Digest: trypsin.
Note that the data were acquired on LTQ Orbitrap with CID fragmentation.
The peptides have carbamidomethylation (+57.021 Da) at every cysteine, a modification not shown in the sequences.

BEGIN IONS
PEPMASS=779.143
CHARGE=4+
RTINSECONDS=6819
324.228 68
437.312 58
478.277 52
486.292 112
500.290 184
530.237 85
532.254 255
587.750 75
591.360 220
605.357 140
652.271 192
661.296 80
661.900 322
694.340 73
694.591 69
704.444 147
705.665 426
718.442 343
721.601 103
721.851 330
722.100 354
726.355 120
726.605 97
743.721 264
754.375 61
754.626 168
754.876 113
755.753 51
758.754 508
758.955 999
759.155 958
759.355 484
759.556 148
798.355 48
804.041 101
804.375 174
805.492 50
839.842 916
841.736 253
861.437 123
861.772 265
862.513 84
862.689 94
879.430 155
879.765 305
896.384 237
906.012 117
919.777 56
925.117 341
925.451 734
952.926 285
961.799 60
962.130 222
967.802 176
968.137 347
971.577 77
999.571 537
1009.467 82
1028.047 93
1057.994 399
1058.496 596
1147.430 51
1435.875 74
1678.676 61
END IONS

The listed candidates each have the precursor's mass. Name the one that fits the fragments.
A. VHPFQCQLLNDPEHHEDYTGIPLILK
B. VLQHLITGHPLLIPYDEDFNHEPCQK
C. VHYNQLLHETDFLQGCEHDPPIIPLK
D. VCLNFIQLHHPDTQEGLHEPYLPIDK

Choice B (VLQHLITGHPLLIPYDEDFNHEPCQK). Matched b and y ions stand at 1 for A, 32 for B, 1 for C and 0 for D.

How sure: very strong
Ion assignments:
324.228: PLL internal
437.312: PLLI internal
478.277: b4
500.290: b9(2+)
530.237: y8(2+)
532.254: y4
587.750: y9(2+)
591.360: b5
605.357: b11(2+)
652.271: y10(2+)
661.296: y5
661.900: b12(2+)
704.444: b6
705.665: y17(3+)
718.442: b13(2+)
754.375: y25(4+)
754.626: y25(4+)+i
754.876: y25(4+)+2i
798.355: y6
804.041: y20(3+)
804.375: y20(3+)+i
805.492: b7
839.842: y13(2+)
841.736: y21(3+)
861.437: b22(3+)
861.772: b22(3+)+i
862.513: b8
879.430: y22(3+)
879.765: y22(3+)+i
896.384: y14(2+)
906.012: b16(2+)
925.117: y23(3+)
925.451: y23(3+)+i
952.926: y15(2+)
967.802: y24(3+)
968.137: y24(3+)+i
971.577: a9
999.571: b9
1009.467: y16(2+)
1028.047: b18(2+)
1057.994: y17(2+)
1058.496: y17(2+)+i
1435.875: b13
1678.676: y13